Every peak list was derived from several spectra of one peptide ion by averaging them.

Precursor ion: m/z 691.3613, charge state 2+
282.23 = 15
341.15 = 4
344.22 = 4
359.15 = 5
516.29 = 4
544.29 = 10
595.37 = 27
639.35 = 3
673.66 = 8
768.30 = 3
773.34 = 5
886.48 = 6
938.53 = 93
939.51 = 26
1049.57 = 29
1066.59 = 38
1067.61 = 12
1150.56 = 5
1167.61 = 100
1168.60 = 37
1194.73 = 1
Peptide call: TLTQEDVEAL(+6)EK (90%)
Molecular formula: C52[13C]6H98N14O24 | Bond coverage: 4 of 11 | Source protein: Threonine--tRNA ligase (thrS, P0A8M3) | Residues: 111-122 | Stretches of unproven order: T1-L2, E5-V7, E8-K12
Explained peaks:
282.23 = 15 (?)
341.15 = 4 (?)
344.22 = 4 (?)
359.15 = 5 (?)
516.29 = 4 (?)
544.29 = 10 (?)
595.37 = 27 (y5)
639.35 = 3 (?)
673.66 = 8 (?)
768.30 = 3 (?)
773.34 = 5 (?)
886.48 = 6 (?)
938.53 = 93 (y8)
939.51 = 26 (y8 13C)
1049.57 = 29 (y9-NH3)
1066.59 = 38 (y9)
1067.61 = 12 (y9 13C)
1150.56 = 5 (y10-NH3)
1167.61 = 100 (y10)
1168.60 = 37 (y10 13C)
1194.73 = 1 (?)

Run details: Source organism: Escherichia coli. Frag. method: HCD. Expect fragment mass errors of up to 0.5 m/z.